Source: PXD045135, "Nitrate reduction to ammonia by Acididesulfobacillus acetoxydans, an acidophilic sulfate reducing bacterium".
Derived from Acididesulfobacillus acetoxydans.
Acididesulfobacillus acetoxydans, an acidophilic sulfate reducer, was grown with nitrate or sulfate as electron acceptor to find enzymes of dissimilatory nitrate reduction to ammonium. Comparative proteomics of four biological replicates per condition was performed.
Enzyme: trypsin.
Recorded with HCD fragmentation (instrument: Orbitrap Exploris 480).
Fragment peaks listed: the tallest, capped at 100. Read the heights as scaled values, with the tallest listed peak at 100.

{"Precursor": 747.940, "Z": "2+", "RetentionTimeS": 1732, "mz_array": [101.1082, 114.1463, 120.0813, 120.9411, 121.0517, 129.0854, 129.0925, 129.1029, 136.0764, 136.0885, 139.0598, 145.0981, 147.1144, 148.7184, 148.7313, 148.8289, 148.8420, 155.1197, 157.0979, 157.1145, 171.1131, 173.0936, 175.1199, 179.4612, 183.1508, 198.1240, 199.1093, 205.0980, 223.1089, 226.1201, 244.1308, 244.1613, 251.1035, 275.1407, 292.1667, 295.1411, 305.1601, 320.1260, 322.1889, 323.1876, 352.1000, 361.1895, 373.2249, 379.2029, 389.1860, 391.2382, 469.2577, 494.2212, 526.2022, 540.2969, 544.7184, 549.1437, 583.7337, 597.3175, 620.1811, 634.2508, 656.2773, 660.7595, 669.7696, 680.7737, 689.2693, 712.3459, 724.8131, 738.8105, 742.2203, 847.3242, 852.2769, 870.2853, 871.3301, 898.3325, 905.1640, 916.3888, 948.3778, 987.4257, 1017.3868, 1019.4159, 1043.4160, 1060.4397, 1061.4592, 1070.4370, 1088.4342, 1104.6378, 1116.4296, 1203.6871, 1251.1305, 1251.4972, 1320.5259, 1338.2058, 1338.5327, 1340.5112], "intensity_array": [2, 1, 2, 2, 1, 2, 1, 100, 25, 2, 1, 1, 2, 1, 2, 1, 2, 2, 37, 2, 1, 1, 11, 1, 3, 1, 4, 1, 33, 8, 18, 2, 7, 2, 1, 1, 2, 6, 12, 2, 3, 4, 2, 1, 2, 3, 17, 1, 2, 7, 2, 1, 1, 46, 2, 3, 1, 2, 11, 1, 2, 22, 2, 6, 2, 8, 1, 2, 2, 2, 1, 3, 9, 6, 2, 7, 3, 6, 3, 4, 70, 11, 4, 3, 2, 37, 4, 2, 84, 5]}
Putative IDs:
1. KYVPLGEYLLTAK (confidence 85%)
Modifications: none; Molecular formula: C72H115N15O19; Calculated monoisotopic mass: 1493.8494 Da; Explained intensity: 20%; Bonds covered: 3 of 12; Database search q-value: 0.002; Precursor neutral mass: 1493.865 Da
Peaks accounted for: a1 = 101.1082, y1-H2O = 129.1029, imm. Y = 136.0764, y1 = 147.1144, b2-NH3 = 275.1407, b2 = 292.1667, b3-H2O = 373.2249, b3 = 391.2382, y10 = 1104.6378, y11 = 1203.6871